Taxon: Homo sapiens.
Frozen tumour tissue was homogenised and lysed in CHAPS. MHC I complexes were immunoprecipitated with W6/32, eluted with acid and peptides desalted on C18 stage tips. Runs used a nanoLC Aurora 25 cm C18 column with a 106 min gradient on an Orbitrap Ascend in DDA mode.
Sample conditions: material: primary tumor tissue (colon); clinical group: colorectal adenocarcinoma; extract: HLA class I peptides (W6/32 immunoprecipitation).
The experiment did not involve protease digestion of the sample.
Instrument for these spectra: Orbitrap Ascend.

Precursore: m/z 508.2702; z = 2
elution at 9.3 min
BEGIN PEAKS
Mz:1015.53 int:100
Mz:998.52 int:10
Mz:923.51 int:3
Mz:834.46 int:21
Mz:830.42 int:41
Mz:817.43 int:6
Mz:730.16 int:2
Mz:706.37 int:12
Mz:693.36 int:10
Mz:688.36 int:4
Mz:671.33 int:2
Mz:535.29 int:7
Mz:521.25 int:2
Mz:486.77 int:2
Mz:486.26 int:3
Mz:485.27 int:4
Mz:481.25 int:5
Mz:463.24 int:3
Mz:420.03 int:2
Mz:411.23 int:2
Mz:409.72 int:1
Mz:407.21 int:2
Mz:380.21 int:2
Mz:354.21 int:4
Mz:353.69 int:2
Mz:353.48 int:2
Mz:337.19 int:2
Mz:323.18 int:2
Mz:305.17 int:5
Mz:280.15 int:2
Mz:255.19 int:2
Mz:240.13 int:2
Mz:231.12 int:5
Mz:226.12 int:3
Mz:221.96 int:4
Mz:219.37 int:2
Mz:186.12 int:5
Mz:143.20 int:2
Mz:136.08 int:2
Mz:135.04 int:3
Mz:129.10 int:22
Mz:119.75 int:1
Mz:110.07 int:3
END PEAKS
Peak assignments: 535.29 is y(4), 693.36 is y(6) +GT, 830.42 is y(7) +H, 186.12 is b(2) +GK, 323.18 is b(3) +H, 380.21 is b(4) +G, 481.25 is b(5) +T, 706.37 is b(7) +PQ, 353.69 is b(7)++, 834.46 is b(8) +K, 305.17 is b(3)-H2O, 463.24 is b(5)-H2O, 688.36 is b(7)-H2O, 817.43 is b(8)-NH3, 1015.53 is precursor, 226.12 is internal PQ, 354.21 is internal PQK, 110.07 is Imm-H, 136.08 is Imm-Y
Shortlist:
- GKHGTPQKY: very high
Modifications: none
Formula: C45H70N14O13
Calculated mass: 1014.5247 Da
Mass error: +1.1 ppm
Share of listed intensity explained: 74%
Bonds covered: 6 of 8
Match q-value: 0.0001
Organism: Homo sapiens
Measured neutral mass: 1014.526 Da